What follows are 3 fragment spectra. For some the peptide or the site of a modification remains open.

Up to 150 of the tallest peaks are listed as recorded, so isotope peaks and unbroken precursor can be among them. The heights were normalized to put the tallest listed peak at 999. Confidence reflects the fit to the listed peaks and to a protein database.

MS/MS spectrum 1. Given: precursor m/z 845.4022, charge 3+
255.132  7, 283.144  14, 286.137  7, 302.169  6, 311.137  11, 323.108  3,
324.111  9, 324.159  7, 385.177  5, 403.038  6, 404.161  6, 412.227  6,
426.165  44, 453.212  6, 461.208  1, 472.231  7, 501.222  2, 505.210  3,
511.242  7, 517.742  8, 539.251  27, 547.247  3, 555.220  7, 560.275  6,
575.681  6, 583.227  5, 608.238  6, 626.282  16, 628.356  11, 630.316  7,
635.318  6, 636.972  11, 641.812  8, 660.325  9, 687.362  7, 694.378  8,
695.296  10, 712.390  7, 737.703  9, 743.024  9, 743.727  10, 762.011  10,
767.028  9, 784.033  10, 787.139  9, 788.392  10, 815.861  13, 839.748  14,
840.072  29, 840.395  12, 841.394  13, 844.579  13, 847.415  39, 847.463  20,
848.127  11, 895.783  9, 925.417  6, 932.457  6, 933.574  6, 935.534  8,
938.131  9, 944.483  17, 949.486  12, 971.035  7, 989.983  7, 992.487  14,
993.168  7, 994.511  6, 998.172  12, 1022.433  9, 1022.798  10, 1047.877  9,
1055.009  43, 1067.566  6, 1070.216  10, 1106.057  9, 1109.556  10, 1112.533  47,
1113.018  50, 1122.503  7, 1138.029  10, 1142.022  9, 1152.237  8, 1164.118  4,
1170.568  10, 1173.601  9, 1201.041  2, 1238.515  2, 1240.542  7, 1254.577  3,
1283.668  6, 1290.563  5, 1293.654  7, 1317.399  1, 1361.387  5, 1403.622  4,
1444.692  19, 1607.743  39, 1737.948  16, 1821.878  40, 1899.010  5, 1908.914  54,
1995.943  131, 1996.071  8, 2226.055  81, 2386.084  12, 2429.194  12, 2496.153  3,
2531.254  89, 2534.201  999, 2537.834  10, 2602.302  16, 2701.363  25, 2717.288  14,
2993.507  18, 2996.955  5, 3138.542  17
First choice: FYDLSSK[hydroxyisobutyryl]YYQTIGNHASYYK (0.40); else something else (0.60)
Observed mass: 2533.185 Da
Peak annotations: y4 at 560.275; y12 at 1444.692; y13 at 1607.743; y14 at 1821.878; y15 at 1908.914; y16 at 1995.943; y17^2 at 1055.009; y18^2 at 1112.533; b2 at 311.137; b3 at 426.165; b4 at 539.251; b5 at 626.282; b18^2 at 1113.018; y8-H2O^2 at 461.208; b6-H2O at 695.296; a2 at 283.144; prec at 2534.201

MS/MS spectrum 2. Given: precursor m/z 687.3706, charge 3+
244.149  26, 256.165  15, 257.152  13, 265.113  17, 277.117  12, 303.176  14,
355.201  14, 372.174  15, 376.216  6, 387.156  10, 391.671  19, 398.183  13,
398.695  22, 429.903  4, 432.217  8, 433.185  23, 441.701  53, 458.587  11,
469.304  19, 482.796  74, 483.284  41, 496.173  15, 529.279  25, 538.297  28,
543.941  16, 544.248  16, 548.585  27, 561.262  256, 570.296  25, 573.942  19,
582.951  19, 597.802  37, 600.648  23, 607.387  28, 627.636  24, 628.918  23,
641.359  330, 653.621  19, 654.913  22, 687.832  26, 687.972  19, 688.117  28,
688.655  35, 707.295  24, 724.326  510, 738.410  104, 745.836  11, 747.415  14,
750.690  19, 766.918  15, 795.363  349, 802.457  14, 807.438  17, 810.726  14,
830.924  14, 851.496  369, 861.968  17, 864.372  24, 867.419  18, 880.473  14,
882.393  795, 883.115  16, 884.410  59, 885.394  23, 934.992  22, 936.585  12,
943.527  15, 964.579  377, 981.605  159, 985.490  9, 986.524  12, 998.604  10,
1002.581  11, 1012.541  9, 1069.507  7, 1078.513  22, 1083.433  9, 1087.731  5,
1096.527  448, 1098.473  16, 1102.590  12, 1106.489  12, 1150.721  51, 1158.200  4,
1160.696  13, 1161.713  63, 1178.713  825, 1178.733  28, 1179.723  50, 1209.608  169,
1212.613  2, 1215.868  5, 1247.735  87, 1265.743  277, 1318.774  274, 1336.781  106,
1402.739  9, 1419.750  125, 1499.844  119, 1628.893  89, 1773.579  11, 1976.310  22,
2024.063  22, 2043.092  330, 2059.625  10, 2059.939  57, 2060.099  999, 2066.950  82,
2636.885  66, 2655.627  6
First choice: RLEEIPLIK[hydroxyisobutyryl]SAYEEQR (0.90)
Bonds covered: 11 of 15
Protein's organism: Mus musculus
Observed mass: 2059.090 Da
Peak annotations: y2 at 303.176; y3 at 432.217; y4 at 561.262; y5 at 724.326; y6 at 795.363; y6^2 at 398.183; y7 at 882.393; y7^2 at 441.701; y8 at 1096.527; y9 at 1209.608; y11 at 1419.750; y12^2 at 766.918; b5 at 641.359; b6 at 738.410; b7 at 851.496; b8 at 964.579; b8^2 at 482.796; b9 at 1178.713; b10 at 1265.743; b11 at 1336.781; b12 at 1499.844; b13 at 1628.893; y5-NH3 at 707.295; y7-NH3^2 at 433.185; y8-H2O at 1078.513; b9-H2O at 1160.696; b10-H2O at 1247.735; b11-H2O at 1318.774; b15-NH3^2 at 934.992; a8 at 936.585; a9 at 1150.721; prec at 2060.099; int(LEE) at 372.174; b9 M+1 at 1179.723

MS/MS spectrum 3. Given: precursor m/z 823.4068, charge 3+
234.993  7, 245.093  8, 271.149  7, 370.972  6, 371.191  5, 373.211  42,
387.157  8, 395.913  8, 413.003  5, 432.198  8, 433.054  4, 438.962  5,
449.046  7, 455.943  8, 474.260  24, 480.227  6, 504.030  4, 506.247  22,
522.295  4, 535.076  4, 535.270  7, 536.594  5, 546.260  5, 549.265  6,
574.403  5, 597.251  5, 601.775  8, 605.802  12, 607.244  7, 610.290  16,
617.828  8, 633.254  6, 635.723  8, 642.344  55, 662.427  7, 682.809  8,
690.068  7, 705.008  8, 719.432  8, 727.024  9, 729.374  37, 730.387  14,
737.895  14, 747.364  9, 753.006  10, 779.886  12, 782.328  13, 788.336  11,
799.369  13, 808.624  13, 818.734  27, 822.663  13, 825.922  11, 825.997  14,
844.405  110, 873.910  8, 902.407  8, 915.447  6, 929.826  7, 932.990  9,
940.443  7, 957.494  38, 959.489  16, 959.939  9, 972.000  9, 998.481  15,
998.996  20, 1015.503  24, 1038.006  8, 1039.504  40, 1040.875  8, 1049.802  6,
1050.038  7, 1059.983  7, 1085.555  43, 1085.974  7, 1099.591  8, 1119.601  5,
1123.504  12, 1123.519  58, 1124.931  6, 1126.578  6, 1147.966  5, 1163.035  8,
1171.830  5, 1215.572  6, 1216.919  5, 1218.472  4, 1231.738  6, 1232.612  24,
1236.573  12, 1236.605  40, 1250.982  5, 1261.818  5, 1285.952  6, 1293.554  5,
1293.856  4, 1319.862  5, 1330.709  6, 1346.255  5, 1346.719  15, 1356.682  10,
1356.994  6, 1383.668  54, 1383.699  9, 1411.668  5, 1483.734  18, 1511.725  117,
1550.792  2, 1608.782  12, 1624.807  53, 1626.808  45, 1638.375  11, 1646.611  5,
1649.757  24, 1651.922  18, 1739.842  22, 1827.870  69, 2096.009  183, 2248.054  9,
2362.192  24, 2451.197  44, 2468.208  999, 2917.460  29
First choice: AQHGDSNAK[hydroxyisobutyryl]QLFQLDSPATPEK (0.35); else something else (0.65)
Observed mass: 2467.199 Da
Peak annotations: y3 at 373.211; y4 at 474.260; y6 at 642.344; y7 at 729.374; y8 at 844.405; y9 at 957.494; y10 at 1085.555; y11 at 1232.612; y18^2 at 1038.006; b10 at 1123.519; b11 at 1236.605; b12 at 1383.668; b13 at 1511.725; b14 at 1624.807; b15 at 1739.842; b19 at 2096.009; y11-NH3 at 1215.572; y17-NH3^2 at 972.000; b11-NH3^2 at 610.290; b13-H2O^2 at 747.364; b19-H2O^2 at 1039.504; a13 at 1483.734; prec at 2468.208

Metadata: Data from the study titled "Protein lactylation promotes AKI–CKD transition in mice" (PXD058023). Organism: Mus musculus. Protease: trypsin. Measured on timsTOF Pro. Note that fragments of known charge are reported as if singly charged.